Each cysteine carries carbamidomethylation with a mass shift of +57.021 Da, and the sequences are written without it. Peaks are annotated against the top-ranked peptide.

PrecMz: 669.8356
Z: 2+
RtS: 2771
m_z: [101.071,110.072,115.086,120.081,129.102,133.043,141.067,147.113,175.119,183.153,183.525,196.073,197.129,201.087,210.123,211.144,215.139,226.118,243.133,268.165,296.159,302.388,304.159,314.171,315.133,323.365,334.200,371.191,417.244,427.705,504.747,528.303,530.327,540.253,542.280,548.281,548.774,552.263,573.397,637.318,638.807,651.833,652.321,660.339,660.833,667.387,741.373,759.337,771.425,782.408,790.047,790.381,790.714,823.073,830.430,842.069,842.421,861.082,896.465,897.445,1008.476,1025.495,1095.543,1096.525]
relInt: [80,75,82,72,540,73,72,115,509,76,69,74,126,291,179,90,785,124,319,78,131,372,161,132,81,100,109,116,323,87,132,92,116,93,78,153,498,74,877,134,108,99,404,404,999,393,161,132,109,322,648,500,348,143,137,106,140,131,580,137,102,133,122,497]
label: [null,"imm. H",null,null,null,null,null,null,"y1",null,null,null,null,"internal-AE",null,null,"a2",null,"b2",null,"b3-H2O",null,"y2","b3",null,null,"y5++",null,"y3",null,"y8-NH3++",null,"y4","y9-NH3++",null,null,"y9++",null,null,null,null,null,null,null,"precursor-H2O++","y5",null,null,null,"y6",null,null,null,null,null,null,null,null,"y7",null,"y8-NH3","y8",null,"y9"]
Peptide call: ELAENN(deam)HILER (prob. 0.99)
Modifications: deamidation on N6
Calculated mass: 1337.6575 Da
Intensity explained: 46%
Protein match: Serine/threonine-protein kinase TBK1 (TBK1, Q9UHD2)
Protein positions: 703-713
Organism: Homo sapiens

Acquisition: Origin (species): Homo sapiens. Sample details: material: cultured breast cancer cells. The digest was prepared with trypsin. Method used for fragmentation: HCD.